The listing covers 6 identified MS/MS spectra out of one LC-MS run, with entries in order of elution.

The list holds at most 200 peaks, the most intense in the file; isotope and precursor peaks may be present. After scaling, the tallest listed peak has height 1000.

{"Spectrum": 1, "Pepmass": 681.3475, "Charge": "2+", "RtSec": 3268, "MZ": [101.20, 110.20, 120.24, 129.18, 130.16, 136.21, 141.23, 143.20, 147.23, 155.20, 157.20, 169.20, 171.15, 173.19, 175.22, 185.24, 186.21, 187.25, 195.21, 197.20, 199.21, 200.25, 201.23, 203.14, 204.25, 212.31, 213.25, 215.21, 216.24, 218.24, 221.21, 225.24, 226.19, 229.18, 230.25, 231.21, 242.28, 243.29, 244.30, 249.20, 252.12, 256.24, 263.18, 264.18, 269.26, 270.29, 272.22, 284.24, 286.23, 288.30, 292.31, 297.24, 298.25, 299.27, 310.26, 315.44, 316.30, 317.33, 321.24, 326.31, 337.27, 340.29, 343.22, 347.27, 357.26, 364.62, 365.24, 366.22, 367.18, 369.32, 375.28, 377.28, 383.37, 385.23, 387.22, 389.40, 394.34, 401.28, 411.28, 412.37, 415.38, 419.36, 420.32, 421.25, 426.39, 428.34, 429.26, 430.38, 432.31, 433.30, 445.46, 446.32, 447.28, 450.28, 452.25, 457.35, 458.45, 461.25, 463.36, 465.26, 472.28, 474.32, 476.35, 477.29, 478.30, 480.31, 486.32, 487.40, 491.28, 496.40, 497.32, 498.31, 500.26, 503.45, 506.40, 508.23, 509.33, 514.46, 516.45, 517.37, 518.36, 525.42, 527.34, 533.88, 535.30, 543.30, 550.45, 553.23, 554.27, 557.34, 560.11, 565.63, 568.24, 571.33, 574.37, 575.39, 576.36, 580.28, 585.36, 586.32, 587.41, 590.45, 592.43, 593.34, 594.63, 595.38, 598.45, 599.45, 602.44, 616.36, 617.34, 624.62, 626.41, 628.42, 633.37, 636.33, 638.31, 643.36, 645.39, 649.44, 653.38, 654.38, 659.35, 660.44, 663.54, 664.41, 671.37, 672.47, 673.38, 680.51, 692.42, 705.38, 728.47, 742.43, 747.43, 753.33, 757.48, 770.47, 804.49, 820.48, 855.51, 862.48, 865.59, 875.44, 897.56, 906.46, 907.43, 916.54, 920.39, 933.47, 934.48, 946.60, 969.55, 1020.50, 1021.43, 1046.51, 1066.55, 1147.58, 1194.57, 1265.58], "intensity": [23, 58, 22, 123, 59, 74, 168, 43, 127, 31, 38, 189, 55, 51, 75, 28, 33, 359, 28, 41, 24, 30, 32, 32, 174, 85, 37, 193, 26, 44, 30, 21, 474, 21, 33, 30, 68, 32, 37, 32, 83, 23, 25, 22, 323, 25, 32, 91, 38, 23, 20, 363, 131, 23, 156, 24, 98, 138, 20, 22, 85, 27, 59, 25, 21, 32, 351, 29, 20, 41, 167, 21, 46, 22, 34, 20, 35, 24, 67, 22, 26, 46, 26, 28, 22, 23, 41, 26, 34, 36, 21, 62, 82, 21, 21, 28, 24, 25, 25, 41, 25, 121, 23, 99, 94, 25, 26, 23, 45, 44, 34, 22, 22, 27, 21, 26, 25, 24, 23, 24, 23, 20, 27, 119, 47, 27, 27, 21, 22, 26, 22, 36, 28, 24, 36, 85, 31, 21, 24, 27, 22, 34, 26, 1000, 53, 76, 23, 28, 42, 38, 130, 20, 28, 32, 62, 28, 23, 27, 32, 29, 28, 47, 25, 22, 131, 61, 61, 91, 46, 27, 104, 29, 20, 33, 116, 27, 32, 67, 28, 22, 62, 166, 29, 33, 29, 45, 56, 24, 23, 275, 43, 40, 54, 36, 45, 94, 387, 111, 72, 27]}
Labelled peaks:
- 175.22: y1
- 477.29: y4
- 633.37: y6
- 317.33: y6++
- 747.43: y7
- 862.48: y8
- 933.47: y9
- 1046.51: y10
- 1147.58: y11
- 215.21: b2
- 316.30: b3
- 429.26: b4
- 197.20: b2-H2O
- 411.28: b4-H2O
- 187.25: a2
- 288.30: a3
- 672.47: precursor-H2O++
- 412.37: b4-H2O isotope
- 934.48: y9 isotope
Assignment: TLTIADNGVGMNR, 99%

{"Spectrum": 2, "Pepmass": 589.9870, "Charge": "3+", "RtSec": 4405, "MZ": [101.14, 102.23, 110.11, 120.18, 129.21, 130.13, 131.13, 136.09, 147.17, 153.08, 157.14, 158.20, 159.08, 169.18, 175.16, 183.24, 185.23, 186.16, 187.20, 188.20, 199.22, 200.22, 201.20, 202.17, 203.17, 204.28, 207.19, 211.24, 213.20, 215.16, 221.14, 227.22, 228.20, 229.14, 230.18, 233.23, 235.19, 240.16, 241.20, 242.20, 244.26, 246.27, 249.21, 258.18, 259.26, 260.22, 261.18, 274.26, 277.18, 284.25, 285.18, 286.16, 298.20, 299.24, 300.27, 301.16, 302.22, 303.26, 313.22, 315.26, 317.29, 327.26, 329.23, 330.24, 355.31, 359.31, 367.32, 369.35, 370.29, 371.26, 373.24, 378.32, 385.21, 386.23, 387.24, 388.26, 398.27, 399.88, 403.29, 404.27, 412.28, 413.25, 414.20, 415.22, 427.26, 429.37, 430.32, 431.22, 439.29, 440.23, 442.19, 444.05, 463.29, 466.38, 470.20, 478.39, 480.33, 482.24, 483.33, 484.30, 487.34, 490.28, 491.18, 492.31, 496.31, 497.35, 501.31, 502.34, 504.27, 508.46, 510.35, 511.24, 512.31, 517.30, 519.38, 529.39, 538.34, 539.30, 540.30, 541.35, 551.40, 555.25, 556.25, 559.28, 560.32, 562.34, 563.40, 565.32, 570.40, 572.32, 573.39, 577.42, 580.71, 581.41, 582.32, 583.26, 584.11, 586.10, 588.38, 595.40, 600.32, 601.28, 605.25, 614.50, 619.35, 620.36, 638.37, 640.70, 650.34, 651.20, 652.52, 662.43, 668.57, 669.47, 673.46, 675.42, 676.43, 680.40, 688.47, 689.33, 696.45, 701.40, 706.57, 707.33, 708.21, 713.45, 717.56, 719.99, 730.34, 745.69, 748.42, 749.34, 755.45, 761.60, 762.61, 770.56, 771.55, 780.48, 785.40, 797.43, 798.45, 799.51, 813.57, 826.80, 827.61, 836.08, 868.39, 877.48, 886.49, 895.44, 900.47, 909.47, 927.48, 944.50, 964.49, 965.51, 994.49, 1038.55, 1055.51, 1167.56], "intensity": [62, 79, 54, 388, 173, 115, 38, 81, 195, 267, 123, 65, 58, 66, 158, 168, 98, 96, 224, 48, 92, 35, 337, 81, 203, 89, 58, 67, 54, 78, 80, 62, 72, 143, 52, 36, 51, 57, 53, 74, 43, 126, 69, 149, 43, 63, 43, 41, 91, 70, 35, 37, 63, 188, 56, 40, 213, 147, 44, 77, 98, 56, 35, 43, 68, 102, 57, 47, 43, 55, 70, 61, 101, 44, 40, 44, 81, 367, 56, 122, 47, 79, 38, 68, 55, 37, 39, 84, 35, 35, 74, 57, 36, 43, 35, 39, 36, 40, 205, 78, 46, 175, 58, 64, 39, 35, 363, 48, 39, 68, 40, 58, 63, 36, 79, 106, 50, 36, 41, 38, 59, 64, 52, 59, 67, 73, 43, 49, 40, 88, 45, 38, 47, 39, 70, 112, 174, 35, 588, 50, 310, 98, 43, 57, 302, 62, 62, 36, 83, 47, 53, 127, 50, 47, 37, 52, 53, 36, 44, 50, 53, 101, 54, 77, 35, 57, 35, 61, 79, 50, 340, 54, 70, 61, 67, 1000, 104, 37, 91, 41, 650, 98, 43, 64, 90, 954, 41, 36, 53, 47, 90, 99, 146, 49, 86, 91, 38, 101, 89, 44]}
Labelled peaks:
- 147.17: y1
- 317.29: y3
- 404.27: y4
- 501.31: y5
- 701.40: y7
- 798.45: y8
- 399.88: y8++
- 927.48: y9
- 1055.51: y10
- 203.17: b2
- 302.22: b3
- 415.22: b4
- 529.39: b5
- 600.32: b6
- 713.45: b7
- 187.20: y2-NH3
- 299.24: y3-H2O
- 483.33: y5-H2O
- 1038.55: y10-NH3
- 175.16: a2
- 572.32: a6
- 584.11: precursor-H2O+++
- 502.34: y5 isotope
- 601.28: b6 isotope
- 799.51: y8 isotope
Assignment: SDVLNAIQEPISPSLGK, 99%

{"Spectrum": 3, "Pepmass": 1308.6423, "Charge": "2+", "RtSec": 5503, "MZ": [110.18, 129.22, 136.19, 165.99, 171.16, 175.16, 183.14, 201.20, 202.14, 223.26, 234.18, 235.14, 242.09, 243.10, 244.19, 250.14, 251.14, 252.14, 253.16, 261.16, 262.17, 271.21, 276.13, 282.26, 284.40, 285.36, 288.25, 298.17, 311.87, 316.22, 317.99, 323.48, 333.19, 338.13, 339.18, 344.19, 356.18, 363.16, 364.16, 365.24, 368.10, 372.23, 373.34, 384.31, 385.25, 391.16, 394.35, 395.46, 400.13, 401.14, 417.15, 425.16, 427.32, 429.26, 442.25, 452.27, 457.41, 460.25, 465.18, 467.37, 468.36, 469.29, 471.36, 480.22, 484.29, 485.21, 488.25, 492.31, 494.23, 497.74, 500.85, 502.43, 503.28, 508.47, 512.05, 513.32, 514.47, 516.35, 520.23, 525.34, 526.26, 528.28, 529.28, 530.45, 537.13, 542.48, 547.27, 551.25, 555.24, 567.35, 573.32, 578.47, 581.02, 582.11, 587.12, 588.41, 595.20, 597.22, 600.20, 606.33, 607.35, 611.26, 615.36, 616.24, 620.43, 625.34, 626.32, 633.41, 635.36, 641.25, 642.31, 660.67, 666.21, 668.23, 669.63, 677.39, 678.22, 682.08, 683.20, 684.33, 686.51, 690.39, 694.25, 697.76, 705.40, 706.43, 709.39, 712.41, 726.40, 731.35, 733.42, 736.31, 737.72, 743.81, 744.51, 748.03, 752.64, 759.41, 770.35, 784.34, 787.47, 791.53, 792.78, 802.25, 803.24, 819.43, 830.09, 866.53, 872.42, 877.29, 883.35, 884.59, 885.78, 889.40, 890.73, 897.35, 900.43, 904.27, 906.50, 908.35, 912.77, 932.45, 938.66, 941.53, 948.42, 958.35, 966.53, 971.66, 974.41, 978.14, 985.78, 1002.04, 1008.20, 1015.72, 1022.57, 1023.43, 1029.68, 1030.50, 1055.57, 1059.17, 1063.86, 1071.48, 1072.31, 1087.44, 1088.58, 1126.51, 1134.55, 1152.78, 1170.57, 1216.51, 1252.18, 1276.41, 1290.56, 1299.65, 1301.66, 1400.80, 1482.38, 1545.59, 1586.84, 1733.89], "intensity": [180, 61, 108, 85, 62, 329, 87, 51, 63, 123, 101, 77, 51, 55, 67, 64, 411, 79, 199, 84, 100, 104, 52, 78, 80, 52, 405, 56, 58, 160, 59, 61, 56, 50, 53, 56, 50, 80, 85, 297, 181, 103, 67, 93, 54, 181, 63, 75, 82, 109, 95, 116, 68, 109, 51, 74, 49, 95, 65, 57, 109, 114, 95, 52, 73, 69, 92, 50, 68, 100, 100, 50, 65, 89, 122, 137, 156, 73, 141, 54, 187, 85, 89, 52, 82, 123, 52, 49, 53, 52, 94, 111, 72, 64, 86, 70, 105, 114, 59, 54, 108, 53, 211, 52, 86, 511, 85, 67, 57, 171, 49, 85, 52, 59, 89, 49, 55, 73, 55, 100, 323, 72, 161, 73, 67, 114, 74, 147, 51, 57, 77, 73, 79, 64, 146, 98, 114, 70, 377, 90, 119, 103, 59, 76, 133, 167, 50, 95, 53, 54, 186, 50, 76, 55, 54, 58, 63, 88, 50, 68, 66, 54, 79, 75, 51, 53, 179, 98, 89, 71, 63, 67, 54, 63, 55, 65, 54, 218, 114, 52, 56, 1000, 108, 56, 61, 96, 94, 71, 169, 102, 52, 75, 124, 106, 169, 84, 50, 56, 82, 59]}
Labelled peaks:
- 175.16: y1
- 288.25: y2
- 417.15: y3
- 516.35: y4
- 615.36: y5
- 744.51: y6
- 974.41: y8
- 1071.48: y9
- 1170.57: y10
- 1301.66: y11
- 1400.80: y12
- 1586.84: y14
- 1733.89: y15
- 1126.51: y19++
- 251.14: b2
- 365.24: b3
- 641.25: b5
- 770.35: b6
- 883.35: b7
- 1030.50: b8
- 1087.44: b9
- 1216.51: b10
- 271.21: y2-NH3
- 726.40: y6-H2O
- 494.23: b4-H2O
- 484.29: a4
- 1299.65: precursor-H2O++
- 110.18: imm. H
- 616.24: y5 isotope
- 642.31: b5 isotope
- 1072.31: y9 isotope
Assignment: LHNM[+15.9949]EELFGEVMVPTEEVVEIR, 99%

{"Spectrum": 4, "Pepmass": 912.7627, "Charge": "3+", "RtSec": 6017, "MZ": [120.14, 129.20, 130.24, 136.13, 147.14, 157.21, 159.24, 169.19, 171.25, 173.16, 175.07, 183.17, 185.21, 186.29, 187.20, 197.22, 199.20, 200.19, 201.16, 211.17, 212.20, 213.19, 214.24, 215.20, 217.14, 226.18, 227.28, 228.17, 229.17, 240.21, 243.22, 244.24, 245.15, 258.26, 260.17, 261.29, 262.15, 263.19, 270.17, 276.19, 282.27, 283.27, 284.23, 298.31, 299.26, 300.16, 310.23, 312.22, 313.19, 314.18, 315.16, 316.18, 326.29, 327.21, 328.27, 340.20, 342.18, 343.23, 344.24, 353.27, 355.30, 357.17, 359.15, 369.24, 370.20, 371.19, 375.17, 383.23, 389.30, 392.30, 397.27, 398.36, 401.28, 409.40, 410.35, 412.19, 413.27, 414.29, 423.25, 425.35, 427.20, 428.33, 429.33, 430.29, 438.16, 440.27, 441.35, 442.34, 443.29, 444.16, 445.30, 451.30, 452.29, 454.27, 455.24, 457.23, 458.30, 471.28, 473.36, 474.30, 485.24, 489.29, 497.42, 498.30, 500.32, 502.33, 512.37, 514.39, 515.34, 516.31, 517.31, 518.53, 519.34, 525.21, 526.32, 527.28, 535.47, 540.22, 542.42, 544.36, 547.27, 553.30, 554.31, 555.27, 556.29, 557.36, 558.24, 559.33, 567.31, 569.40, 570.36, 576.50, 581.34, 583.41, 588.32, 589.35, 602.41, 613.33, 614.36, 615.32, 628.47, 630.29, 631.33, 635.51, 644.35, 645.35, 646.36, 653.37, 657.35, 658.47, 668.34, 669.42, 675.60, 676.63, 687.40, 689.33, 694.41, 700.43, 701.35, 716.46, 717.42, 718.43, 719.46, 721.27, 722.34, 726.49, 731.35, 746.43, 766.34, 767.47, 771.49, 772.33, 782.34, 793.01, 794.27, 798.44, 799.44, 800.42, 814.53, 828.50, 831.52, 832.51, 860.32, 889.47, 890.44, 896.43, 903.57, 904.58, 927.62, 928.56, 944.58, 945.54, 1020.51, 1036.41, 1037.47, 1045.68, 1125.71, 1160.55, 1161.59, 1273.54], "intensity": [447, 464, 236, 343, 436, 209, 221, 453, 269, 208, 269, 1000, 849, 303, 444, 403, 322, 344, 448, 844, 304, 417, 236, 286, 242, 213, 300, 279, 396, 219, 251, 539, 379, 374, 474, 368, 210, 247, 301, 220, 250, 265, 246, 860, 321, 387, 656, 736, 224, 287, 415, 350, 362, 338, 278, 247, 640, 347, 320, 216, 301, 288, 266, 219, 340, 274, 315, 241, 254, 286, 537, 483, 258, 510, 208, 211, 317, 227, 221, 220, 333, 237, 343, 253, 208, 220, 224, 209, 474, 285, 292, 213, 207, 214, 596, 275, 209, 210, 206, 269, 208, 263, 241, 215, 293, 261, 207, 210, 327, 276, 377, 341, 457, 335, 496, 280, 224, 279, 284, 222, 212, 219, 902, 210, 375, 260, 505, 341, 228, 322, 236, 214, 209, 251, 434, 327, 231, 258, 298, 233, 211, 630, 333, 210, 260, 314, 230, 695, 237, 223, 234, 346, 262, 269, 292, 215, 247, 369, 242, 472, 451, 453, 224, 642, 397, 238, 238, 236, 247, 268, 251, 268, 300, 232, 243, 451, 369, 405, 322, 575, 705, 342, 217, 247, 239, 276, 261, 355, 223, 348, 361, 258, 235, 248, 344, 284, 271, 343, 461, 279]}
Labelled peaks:
- 147.14: y1
- 276.19: y2
- 389.30: y3
- 517.31: y4
- 645.35: y5
- 716.46: y6
- 831.52: y7
- 944.58: y8
- 1045.68: y9
- 1160.55: y10
- 213.19: b2
- 312.22: b3
- 443.29: b4
- 558.24: b5
- 721.27: b6
- 889.47: b8
- 1036.41: b9
- 129.20: y1-H2O
- 500.32: y4-NH3
- 540.22: b5-H2O
- 185.21: a2
- 136.13: imm. Y
- 832.51: y7 isotope
- 945.54: y8 isotope
Assignment: DPVMDYPAM[+15.9949]AQDLLDTLDAQQIEK, 99%

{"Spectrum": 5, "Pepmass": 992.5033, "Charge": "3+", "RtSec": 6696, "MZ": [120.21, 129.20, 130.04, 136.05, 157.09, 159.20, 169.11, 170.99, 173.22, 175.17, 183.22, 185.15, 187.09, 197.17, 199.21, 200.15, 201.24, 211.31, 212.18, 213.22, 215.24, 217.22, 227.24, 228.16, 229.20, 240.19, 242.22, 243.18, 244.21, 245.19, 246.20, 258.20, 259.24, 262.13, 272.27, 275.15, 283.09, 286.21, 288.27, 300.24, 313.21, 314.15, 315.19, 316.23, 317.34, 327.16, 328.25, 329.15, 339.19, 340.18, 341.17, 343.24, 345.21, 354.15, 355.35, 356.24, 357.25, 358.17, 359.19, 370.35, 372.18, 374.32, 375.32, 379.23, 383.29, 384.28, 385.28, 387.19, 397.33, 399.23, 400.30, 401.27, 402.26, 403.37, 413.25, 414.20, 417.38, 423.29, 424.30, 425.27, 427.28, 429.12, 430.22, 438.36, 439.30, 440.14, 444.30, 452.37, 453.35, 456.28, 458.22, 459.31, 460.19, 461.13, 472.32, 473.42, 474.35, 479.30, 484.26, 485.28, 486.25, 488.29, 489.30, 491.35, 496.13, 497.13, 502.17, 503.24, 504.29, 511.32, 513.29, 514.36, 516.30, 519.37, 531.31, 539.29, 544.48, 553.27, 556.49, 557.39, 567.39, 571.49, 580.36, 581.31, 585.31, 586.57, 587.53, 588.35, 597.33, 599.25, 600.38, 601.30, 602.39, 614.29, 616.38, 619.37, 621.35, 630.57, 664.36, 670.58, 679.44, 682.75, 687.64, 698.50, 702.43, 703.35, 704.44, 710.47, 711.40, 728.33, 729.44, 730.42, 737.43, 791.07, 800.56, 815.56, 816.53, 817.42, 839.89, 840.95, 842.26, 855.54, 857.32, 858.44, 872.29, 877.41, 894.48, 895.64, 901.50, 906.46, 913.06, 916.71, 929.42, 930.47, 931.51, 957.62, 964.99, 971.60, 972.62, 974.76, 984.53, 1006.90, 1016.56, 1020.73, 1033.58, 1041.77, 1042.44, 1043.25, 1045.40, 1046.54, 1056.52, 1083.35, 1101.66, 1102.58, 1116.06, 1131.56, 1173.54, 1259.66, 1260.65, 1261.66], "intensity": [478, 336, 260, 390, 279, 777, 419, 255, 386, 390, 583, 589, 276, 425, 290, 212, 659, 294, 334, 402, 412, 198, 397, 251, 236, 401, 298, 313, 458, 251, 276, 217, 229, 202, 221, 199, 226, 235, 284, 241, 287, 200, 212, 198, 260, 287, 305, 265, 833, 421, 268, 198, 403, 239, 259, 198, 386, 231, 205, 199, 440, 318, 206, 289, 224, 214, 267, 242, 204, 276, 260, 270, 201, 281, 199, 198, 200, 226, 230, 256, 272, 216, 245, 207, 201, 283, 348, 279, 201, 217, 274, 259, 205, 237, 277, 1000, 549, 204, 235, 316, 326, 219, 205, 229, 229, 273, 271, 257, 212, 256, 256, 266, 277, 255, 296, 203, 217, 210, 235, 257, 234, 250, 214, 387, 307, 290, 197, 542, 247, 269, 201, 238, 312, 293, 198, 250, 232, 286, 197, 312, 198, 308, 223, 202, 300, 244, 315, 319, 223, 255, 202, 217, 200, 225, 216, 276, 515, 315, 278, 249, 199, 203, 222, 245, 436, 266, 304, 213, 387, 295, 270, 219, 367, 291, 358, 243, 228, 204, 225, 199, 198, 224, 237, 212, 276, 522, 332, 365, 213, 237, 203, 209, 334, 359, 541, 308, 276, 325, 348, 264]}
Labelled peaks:
- 473.42: y4
- 588.35: y5
- 816.53: y7
- 1101.66: y10
- 1259.66: y12
- 1041.77: y19++
- 201.24: b2
- 258.20: b3
- 345.21: b4
- 531.31: b5
- 894.48: b8
- 129.20: y1-H2O
- 240.19: b3-H2O
- 513.29: b5-H2O
- 173.22: a2
- 120.21: imm. F
- 159.20: imm. W
- 817.42: y7 isotope
- 895.64: b8 isotope
Assignment: LSGSWTDFPLQIEEISAGDILDDGLRK, 99%

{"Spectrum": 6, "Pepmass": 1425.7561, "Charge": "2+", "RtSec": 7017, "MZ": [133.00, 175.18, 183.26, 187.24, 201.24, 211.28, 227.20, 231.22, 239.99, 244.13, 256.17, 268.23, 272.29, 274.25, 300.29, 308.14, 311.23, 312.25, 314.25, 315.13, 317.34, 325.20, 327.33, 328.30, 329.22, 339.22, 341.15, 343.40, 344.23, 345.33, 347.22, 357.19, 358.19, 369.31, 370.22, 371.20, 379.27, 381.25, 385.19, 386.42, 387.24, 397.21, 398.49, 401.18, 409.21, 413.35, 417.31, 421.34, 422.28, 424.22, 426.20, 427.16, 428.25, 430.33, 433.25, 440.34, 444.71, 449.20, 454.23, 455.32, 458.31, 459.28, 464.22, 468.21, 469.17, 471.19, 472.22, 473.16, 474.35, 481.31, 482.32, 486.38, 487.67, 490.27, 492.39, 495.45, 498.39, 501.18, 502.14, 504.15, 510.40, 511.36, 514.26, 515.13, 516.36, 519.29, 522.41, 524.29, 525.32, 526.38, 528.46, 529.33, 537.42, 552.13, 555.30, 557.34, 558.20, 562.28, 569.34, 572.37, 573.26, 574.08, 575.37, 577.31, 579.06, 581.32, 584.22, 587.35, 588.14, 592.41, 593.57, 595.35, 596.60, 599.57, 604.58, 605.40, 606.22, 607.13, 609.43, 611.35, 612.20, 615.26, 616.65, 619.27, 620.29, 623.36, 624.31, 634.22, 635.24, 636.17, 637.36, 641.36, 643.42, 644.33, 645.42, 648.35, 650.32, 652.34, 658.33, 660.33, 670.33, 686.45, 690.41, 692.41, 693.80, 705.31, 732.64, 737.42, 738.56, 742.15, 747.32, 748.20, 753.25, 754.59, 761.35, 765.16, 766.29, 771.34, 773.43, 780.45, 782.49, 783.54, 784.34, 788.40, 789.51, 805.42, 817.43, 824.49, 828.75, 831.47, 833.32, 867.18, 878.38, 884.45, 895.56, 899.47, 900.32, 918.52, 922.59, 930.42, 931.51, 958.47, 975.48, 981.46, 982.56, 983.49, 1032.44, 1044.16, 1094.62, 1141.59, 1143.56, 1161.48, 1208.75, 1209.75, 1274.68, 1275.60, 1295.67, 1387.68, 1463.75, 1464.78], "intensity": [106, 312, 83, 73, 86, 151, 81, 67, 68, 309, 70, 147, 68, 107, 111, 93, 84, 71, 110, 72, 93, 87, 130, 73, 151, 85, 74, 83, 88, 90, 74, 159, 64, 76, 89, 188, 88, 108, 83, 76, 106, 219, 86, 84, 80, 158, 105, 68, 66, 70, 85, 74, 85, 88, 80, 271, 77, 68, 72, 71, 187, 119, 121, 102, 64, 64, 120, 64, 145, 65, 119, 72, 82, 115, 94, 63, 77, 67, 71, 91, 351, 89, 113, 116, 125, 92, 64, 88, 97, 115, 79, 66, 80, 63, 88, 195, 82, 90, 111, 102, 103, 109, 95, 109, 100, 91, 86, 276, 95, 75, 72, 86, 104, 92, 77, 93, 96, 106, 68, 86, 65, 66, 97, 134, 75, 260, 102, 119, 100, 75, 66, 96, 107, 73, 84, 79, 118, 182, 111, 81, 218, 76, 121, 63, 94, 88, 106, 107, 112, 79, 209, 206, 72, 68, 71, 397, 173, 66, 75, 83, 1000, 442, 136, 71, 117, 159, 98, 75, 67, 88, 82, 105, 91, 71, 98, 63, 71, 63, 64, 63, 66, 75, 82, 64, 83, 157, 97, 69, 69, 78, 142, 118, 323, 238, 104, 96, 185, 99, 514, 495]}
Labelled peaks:
- 175.18: y1
- 274.25: y2
- 387.24: y3
- 572.37: y5
- 782.49: y7
- 895.56: y8
- 982.56: y9
- 1208.75: y11
- 1295.67: y12
- 1463.75: y14
- 244.13: b3
- 357.19: b4
- 458.31: b5
- 605.40: b6
- 765.16: b7
- 975.48: b9
- 1032.44: b10
- 1161.48: b11
- 1274.68: b12
- 1387.68: b13
- 256.17: y2-H2O
- 369.31: y3-H2O
- 370.22: y3-NH3
- 498.39: y4-NH3
- 555.30: y5-NH3
- 1094.62: y10-NH3
- 339.22: b4-H2O
- 587.35: b6-H2O
- 747.32: b7-H2O
- 1143.56: b11-H2O
- 329.22: a4
- 577.31: a6
- 766.29: b7 isotope
- 783.54: y7 isotope
- 1209.75: y11 isotope
- 1275.60: b12 isotope
- 1464.78: y14 isotope
Assignment: DAGITFC[+57.0215]PLGELLPASPESLPLGQIVR, 99%

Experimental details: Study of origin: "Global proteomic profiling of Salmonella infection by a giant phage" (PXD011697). The material is from Salmonella phage SPN3US. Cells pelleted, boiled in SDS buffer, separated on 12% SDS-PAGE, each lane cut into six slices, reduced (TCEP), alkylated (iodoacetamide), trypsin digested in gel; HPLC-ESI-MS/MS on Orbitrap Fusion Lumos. Sample conditions: material: cells; medium: M9CA medium with glucose. The protease here was trypsin. MS used: Orbitrap Fusion Lumos. Low-resolution MS/MS; allow 0.5 m/z on fragment masses.